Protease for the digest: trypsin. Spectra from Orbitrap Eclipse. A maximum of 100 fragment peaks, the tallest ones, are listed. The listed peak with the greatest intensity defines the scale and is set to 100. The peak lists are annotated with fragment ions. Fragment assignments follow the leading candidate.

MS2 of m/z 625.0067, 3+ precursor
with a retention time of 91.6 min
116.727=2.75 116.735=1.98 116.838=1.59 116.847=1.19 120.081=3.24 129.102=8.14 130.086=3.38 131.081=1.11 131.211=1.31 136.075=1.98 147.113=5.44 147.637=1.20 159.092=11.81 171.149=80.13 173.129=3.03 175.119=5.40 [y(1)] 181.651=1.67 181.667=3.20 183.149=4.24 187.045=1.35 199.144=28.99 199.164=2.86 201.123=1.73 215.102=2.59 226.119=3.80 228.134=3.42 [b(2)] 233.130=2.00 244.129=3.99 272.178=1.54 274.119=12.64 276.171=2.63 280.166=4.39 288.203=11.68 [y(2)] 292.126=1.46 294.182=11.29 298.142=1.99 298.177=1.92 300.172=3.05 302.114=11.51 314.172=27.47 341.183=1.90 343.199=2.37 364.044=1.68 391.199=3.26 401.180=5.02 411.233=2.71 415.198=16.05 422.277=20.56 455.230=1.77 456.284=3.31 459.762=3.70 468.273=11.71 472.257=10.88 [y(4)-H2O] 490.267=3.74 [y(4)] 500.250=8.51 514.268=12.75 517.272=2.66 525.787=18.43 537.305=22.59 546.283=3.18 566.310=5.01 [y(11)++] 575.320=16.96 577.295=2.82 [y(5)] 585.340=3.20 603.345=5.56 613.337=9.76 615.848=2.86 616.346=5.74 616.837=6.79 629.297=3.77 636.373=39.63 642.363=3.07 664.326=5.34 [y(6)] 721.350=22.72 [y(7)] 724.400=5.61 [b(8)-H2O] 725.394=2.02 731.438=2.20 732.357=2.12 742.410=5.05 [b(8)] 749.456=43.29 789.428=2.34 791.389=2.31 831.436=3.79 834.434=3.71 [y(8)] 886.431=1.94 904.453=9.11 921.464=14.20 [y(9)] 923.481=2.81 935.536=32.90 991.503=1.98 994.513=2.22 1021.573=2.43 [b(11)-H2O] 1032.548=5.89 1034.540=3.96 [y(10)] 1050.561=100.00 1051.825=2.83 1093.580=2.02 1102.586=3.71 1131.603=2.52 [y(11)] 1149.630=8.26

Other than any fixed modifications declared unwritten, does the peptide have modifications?
Negative.

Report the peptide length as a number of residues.
19 residues long.

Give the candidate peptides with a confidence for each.
VQGVSGLTPISLGSSSDLR
Probability: 99%
Probable co-eluting peptide: VVDWLVDKFK [z=2] - y(1) 147.11, b(2) 199.14, y(2) 294.18, b(3) 314.17, y(3) 422.28, b(4) 500.25, y(4) 537.31, b(5) 613.34, y(5) 636.37, y(6) 749.46, y(7) 935.54, y(8) 1050.56, y(9) 1149.63